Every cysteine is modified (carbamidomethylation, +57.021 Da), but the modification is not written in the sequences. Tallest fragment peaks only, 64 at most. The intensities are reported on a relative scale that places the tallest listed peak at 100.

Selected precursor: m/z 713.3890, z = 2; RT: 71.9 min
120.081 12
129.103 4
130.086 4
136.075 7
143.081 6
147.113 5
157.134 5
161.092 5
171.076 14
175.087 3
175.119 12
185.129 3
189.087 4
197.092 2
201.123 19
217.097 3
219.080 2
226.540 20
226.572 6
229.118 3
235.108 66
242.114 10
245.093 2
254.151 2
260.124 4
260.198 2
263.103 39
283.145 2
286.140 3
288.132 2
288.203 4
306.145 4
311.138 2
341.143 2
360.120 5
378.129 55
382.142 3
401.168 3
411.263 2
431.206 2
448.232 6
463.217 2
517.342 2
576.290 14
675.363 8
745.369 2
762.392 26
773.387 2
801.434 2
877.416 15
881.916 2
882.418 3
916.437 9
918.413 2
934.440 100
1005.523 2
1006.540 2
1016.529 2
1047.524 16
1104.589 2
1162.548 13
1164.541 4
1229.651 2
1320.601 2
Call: VPTLVDAALEAGGGR
Assignment confidence: favoured, 65%
Fragment ions: {"175.119": "y1", "801.434": "y9", "916.437": "y10", "1229.651": "y13", "411.263": "b4"}
Apparently also in the isolation window: DFDIGDSVQCLR/2 at m/z 712.83, with b2 263.103, y2 288.203, b3 378.129, y3 448.232, y4 576.290, y5 675.363, y6 762.392, y7 877.416, y8 934.440, y9 1047.524, y10 1162.548

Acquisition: The sample was obtained from Fomitopsis pinicola. Digestion enzyme: trypsin. The instrument in this experiment was Orbitrap Exploris 480.